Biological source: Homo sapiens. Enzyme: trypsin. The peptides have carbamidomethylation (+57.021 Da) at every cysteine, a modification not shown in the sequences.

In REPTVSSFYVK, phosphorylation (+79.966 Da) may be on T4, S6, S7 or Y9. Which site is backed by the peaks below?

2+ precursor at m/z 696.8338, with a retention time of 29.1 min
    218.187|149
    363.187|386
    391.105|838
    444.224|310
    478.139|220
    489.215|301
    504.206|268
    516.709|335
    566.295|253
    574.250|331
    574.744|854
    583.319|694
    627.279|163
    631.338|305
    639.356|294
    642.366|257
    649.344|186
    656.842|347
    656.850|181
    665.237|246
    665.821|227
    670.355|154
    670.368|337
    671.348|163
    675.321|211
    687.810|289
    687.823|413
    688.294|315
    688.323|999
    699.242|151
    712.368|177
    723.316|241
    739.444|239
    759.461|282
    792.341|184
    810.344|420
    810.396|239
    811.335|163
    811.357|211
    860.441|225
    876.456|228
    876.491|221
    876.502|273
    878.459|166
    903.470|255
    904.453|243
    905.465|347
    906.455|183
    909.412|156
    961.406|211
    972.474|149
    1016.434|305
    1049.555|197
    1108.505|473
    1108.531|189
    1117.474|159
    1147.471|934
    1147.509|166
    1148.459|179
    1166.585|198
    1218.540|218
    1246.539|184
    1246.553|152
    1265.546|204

A modification at Y9 accounts for y3 at 489.215 and b8 at 904.453, whereas one at S7 does not. y3 at 489.215, y5 at 723.316 and b8 at 904.453: consistent with Y9, not with S6. Placement on Y9 fits y3 at 489.215, b5 at 583.319 and y6 at 810.344; placement on T4 does not. The site is Y9: REPTVSSFY[Phospho]VK.

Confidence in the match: 99%
Identified fragments: 444.224 [b8-NH3 2+]; 478.139 [internal SFY[Phospho]]; 489.215 [y3]; 566.295 [b5-NH3]; 574.250 [b9 2+]; 583.319 [b5]; 670.355 [b6]; 687.823 [precursor-H2O 2+]; 688.323 [precursor-NH3 2+]; 723.316 [y5]; 792.341 [y6-H2O]; 810.344 [y6]; 876.456 [a8]; 904.453 [b8]; 909.412 [y7]; 1147.471 [b9]; 1218.540 [y10-H2O]; 1246.553 [b10]